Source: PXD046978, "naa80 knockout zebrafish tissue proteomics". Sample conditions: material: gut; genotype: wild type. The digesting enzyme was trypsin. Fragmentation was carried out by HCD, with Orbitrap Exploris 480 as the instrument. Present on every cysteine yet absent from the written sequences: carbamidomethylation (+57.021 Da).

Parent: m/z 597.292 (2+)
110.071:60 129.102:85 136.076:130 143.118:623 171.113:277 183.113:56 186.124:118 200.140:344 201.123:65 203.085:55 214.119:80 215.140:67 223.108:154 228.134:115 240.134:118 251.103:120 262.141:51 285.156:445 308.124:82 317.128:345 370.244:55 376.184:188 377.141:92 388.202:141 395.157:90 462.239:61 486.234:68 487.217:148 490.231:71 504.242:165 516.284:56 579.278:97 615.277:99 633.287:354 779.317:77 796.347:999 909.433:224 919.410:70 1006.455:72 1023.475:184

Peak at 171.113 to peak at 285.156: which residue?
The spacing comes out at 114.043. That corresponds to asparagine (N), residue mass 114.043.

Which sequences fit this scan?
GLNIYEQNDK (99%)

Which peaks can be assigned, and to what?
[(262.141, "y2"), (376.184, "y3"), (504.242, "y4"), (633.287, "y5"), (796.347, "y6"), (909.433, "y7"), (1023.475, "y8"), (171.113, "b2"), (285.156, "b3"), (129.102, "y1-H2O"), (486.234, "y4-H2O"), (487.217, "y4-NH3"), (615.277, "y5-H2O"), (779.317, "y6-NH3"), (1006.455, "y8-NH3"), (143.118, "a2"), (200.140, "int LN-CO"), (228.134, "int LN"), (136.076, "immonium Y")]

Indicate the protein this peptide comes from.
Moesin a (msna, Q66I42), residues 224 to 233.

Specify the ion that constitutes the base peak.
The identity of the m/z 796.347 peak is y6: the last 6 residues (YEQNDK), charge 1+.

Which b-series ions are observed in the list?
b2 and b3.